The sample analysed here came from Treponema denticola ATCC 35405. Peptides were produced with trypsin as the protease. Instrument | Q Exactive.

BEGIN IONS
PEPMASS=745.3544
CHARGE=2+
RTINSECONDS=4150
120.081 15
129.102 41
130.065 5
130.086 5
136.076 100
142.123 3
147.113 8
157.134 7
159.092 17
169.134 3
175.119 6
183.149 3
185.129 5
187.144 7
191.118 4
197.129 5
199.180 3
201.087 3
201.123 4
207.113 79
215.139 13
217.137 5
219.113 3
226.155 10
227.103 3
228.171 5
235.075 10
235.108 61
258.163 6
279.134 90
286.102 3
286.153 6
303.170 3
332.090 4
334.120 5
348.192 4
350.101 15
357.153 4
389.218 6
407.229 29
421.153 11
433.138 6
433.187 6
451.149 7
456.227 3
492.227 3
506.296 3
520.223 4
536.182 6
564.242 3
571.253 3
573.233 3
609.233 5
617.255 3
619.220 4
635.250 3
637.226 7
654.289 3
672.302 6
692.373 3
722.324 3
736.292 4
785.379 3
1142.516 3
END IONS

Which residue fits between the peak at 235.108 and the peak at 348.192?
The residue mass of leucine or isoleucine (L/I) is 113.084, which matches the gap of 113.084.

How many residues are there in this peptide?
12 amino acid residues.

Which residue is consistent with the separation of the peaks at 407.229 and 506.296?
Measured gap 99.067 versus residue mass 99.068: a match to valine (V).

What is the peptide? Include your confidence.
YALTDSM(ox)WVKPY
How sure: 98%

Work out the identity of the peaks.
{"279.134": "y(2)", "407.229": "y(3)", "506.296": "y(4)", "692.373": "y(5)", "1142.516": "y(9)", "235.108": "b(2)", "348.192": "b(3)", "389.218": "y(3)-H2O", "207.113": "a(2)", "157.134": "internal-AL-CO", "185.129": "internal-AL", "187.144": "internal-LT-CO", "197.129": "internal-LT-H2O", "215.139": "internal-LT", "226.155": "internal-KP", "228.171": "internal-VK", "235.075": "internal-SM(ox)", "286.153": "internal-WV", "332.090": "internal-DSM(ox)-H2O", "334.120": "internal-M(ox)W", "350.101": "internal-DSM(ox)", "421.153": "internal-SM(ox)W", "433.187": "internal-M(ox)WV", "451.149": "internal-TDSM(ox)", "520.223": "internal-SM(ox)WV", "536.182": "internal-DSM(ox)W", "136.076": "imm(Y)", "159.092": "imm(W)"}

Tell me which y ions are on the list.
y2, y3, y4, y5 and y9.

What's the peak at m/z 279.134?
Assignment for m/z 279.134: y(2), i.e. the last 2 residues (PY), charge 1+.

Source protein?
Major outer sheath protein (TDE_0405, F7IWF6), residues 452 to 463.